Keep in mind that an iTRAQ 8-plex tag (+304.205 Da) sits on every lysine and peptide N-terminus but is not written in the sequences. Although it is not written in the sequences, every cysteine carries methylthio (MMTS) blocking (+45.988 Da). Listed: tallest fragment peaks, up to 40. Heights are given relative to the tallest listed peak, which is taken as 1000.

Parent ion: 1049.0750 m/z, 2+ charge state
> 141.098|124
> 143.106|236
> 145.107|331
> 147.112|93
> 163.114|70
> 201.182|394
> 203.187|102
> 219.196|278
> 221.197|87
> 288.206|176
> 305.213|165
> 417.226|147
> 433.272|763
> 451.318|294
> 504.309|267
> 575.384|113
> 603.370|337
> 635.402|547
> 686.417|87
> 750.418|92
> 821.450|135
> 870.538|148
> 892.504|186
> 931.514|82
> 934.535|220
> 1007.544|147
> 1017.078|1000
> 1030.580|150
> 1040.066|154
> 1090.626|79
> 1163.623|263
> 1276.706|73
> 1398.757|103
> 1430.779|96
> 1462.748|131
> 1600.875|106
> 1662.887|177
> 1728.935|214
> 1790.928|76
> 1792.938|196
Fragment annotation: 305.213 cleaved tag | 433.272 b1 | 451.318 y1 | 504.309 b2 | 575.384 a3 | 635.402 y3 | 686.417 b4-CH4SO | 750.418 b4 | 821.450 b5 | 870.538 b6-CH4SO | 892.504 y5 | 934.535 b6 | 1017.078 prec-CH4SO++ | 1040.066 prec-H2O++ | 1090.626 b8 | 1163.623 y8 | 1276.706 y9 | 1398.757 b11-CH4SO | 1430.779 y11-CH4SO | 1462.748 b11
Likeliest peptide: QAVM[+15.9949]AIGVDEQPSK
Match confidence: very high
Modifications: oxidation on M4; Molecular formula: C76[13C]14H153N23[15N]2O29S; Precursor error: -2.0 ppm; Share of listed intensity explained: 58%; Bonds covered: 9 of 13; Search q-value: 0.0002; Protein: D-3-phosphoglycerate dehydrogenase (Lalb_Chr06g0165481, A0A6A4QDN6); Residues: 560-573; Measured neutral mass: 2096.135 Da; Stretches of unproven order: V3-M4, G7-V8, E10-Q11, P12-S13

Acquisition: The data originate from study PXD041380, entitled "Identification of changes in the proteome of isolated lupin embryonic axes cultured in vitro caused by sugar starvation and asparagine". The study covers Lupinus albus and Lupinus mutabilis. Recorded for this sample: material: embryonic axes; time: 96 h in vitro culture; medium: Heller medium. Enzyme: trypsin. What were the spectra measured on? Q Exactive.